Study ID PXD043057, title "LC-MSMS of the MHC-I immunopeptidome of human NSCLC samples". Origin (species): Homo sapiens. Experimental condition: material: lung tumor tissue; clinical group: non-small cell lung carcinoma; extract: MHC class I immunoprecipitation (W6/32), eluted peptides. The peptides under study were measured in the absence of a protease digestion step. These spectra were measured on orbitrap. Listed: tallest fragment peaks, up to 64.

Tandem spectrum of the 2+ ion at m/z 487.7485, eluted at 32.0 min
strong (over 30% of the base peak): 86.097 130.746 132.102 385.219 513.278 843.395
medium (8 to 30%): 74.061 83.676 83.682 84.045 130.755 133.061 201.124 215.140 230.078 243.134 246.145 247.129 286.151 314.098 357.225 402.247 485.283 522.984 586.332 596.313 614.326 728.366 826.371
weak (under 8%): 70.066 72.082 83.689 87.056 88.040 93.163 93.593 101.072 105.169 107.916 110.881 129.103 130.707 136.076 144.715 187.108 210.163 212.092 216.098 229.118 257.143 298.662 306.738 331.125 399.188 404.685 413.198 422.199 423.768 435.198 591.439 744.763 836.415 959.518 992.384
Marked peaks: V immonium (72.082), T immonium (74.061), E-H2O immonium (84.045), L/I immonium (86.097), N immonium (87.056), D immonium (88.040), Q immonium (101.072), y1 (132.102), int. TN (216.098), y2-H2O (229.118), int. ND (230.078), y2 (247.129), b4++ (257.143), b2 (286.151), b5-H2O++ (298.662), int. TND (331.125), a3 (357.225), b3 (385.219), b7-H2O++ (413.198), b7++ (422.199), a4 (485.283), b4 (513.278), a5 (586.332), b5-H2O (596.313), b5 (614.326), b6 (728.366), b7-NH3 (826.371), b7 (843.395)
Proposed peptide: REVQTNDL
P(correct): 99%
Modified residues: none | Elemental formula: C39H67N13O16 | Mass error: -0.4 ppm | Intensity explained: 63% | Bonds covered: 6 of 7 | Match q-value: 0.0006 | Taxon: Homo sapiens | Observed mass: 973.482 Da